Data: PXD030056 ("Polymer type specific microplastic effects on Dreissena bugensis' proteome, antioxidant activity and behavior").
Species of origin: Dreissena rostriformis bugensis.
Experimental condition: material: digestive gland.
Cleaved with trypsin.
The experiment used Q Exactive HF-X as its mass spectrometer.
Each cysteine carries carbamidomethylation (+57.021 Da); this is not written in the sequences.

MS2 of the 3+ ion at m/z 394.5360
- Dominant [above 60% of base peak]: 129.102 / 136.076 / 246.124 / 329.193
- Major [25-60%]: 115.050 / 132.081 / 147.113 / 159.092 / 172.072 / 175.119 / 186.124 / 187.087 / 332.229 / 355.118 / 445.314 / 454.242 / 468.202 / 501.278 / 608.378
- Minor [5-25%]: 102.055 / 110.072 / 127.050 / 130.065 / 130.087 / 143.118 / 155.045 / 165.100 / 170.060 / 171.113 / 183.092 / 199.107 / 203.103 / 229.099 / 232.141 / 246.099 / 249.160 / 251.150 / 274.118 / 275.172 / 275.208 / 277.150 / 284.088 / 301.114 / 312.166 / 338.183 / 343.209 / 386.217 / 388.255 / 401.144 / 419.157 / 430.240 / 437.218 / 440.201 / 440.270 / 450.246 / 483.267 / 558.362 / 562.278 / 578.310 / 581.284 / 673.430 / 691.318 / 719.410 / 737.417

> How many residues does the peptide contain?
It has 10 residues.

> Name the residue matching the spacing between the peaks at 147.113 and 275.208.
For a gap of 128.095, the match is lysine (K), with residue mass 128.095.

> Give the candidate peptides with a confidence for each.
{"SWGNEYIGKK": "99%"}

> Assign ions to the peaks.
- y1, 147.113
- y2, 275.208
- y3, 332.229
- y4, 445.314
- y5, 608.378
- y6, 737.417
- b2, 274.118
- y1-H2O, 129.102
- y1-NH3, 130.087
- y6-H2O, 719.410
- a2, 246.124
- internal-GNE, 301.114
- Imm-E, 102.055
- Imm-Y, 136.076
- Imm-W, 159.092